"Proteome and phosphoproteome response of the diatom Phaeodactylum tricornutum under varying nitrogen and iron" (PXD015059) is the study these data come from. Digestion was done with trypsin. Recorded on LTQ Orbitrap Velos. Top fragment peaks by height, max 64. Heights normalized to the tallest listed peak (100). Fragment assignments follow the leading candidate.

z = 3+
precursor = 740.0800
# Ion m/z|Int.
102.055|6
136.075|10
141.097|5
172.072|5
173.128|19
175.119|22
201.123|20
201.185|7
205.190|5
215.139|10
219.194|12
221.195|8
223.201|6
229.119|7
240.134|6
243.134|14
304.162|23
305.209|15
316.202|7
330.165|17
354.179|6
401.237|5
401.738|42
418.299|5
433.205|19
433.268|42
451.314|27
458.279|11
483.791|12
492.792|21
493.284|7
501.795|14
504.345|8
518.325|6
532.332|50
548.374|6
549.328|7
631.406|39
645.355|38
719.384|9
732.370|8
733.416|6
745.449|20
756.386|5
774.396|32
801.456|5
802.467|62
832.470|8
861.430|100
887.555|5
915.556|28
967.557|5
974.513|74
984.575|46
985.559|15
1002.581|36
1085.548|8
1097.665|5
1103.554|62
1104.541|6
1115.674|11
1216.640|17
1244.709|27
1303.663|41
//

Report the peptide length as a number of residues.
Number of residues: 17.

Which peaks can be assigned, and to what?
175.119	y1 +R
304.162	y2 +E
433.205	y3 +E
645.355	y5 +LV
774.396	y6 +E
861.430	y7 +S
974.513	y8 +I
1103.554	y9 +E
1216.640	y10 +L
1303.663	y11 +S
433.268	b1 +(itraq8)-Q
532.332	b2 +V
631.406	b3 +V
745.449	b4 +N
802.467	b5 +G
915.556	b6 +L
1002.581	b7 +S
1115.674	b8 +L
1244.709	b9 +E
756.386	y6-H2O
1085.548	y9-H2O
984.575	b7-H2O
985.559	b7-NH3
1097.665	b8-H2O
504.345	a2
887.555	a6
172.072	internal NG
173.128	internal LS-CO
201.123	internal LS
215.139	internal LE-CO
229.119	internal VE
243.134	internal LE
330.165	internal SLE
102.055	immonium E
305.209	tag ion

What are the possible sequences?
(itraq8)-QVVNGLSLEISELVEER
Certainty: very high

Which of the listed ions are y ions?
y1, y2, y3, y5, y6, y7, y8, y9, y10 and y11.

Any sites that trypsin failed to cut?
Zero missed sites.

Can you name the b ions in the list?
b1, b2, b3, b4, b5, b6, b7, b8 and b9.

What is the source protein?
Uncharacterized protein (PHATRDRAFT_42958, B7FQ54), residues 195 to 211.